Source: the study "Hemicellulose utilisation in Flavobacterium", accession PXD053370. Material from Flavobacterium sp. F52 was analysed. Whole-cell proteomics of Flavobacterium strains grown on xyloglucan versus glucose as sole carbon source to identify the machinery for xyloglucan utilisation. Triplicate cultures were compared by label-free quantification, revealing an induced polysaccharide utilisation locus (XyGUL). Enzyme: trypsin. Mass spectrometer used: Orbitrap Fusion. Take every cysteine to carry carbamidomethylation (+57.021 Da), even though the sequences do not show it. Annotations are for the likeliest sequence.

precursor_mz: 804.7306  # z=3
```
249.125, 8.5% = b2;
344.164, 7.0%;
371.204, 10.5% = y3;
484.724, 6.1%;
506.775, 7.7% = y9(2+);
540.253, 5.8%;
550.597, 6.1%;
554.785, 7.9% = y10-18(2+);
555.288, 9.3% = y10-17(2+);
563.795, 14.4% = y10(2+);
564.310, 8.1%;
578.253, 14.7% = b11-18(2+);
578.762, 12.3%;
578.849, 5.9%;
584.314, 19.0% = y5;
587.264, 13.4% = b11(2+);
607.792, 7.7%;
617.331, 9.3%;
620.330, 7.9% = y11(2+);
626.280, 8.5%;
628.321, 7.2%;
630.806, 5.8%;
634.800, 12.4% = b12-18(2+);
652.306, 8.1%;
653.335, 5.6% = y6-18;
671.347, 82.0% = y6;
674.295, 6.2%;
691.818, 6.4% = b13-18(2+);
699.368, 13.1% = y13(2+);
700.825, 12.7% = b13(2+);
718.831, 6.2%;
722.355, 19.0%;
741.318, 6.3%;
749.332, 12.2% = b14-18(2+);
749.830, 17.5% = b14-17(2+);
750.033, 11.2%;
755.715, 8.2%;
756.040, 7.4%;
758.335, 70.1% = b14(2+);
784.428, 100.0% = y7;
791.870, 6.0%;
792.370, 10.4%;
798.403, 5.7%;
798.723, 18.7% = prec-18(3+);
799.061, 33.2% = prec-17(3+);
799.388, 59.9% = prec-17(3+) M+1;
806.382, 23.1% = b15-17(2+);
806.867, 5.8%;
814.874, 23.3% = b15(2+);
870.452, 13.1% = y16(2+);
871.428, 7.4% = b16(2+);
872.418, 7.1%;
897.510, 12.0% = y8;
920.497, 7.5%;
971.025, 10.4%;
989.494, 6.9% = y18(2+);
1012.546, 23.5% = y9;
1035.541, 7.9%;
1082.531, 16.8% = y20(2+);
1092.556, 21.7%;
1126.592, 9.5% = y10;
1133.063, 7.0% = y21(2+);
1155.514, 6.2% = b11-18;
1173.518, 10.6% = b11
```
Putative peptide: FTN[+0.9840]ATHNLDGTLNDLLSNVSHK, probability 95%
PTMs: deamidation on N3
Calculated mass: 2411.1717 Da
Precursor error: -0.7 ppm
Matched intensity: 75%
Measured neutral mass: 2411.170 Da
Order not fixed by the main ion series: N3-A4, T5-H6, N7-D9, G10-T11, N18-V19, S20-K22